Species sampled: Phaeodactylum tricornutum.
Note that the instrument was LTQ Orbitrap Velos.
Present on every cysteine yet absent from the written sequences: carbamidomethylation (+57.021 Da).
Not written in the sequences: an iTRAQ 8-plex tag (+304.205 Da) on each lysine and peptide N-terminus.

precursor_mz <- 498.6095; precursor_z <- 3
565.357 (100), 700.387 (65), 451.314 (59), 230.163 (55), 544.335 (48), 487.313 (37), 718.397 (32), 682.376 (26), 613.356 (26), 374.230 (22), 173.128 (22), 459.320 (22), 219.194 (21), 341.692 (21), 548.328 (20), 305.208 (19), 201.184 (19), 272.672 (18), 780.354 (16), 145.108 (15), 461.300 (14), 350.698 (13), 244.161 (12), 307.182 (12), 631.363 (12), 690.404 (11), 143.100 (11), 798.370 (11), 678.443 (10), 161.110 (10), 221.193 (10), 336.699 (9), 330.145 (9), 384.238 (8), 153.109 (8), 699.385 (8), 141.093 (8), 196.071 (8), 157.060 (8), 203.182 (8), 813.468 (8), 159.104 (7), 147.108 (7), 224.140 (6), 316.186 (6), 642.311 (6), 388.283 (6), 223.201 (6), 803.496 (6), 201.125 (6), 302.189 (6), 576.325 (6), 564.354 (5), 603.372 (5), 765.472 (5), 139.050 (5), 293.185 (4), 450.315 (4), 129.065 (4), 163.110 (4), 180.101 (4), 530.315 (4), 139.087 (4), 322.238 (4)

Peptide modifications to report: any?
Yes, it bears phosphorylation on S1.

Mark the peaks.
{"565.357": "y2", "451.314": "y1", "544.335": "b3-98", "487.313": "b2-98", "718.397": "b5-98", "548.328": "y2-17", "305.208": "whole tag", "631.363": "b4-98", "798.370": "b5-18", "678.443": "y3", "642.311": "b3", "765.472": "y4"}

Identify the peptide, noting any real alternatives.
S[Phospho]IGSSLNK [99%]